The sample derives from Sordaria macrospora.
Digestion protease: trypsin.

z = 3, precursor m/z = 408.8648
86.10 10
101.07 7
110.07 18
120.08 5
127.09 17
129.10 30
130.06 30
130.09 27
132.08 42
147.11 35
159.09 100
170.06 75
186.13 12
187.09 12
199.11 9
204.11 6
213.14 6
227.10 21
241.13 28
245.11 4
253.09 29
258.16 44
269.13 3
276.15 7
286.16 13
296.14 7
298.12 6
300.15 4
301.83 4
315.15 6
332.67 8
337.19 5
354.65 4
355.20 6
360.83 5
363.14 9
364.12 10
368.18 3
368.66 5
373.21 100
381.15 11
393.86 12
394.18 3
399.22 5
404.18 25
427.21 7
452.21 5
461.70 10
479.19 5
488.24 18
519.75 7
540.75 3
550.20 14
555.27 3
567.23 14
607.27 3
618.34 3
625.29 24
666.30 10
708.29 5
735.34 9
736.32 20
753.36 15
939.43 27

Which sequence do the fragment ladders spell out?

The precursor's neutral mass is 1223.573 Da, given m/z 408.8648 and charge 3+.

y ladder, starting at 19.018 for water plus a proton, read from the C-terminus:
y1 147.11: +128.09 = K
y2 276.15: +129.04 = E
y3 373.21: +97.06 = P
y4 488.24: +115.03 = D
y5 625.29: +137.05 = H
y6 753.36: +128.07 = Q
y7 939.43: +186.07 = W
From the last y ion up to MH+: 285.15 = a gap that may be E + R, or V + W (this step gives no order)

These steps get as far as [gap 285.15]WQHDPEK, leaving the gaps open.

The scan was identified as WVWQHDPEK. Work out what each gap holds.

285.15 = WV (calculated 285.148)
Its calculated mass is 1223.572 Da, and the precursor gives 1223.573.

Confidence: 0.99
Labelled peaks: 373.21 y3, 159.09 Imm-W, 258.16 a2, 147.11 y1, 129.10 y1-H2O, 253.09 HD internal, 130.09 y1-NH3, 939.43 y7, 625.29 y5, 227.10 PE internal, 736.32 y6-NH3, 488.24 y4, 110.07 Imm-H, 753.36 y6, 567.23 WQHD internal, 286.16 b2, 381.15 QHD internal, 461.70 y7-NH3^2, 735.34 y6-H2O, 199.11 PE-CO internal, 276.15 y2, 101.07 Imm-Q, 519.75 y8^2, 355.20 y3-H2O, 315.15 WQ internal, 368.66 y6-NH3^2, 452.21 WQH internal, 479.19 HDPE internal, 368.18 y6-H2O^2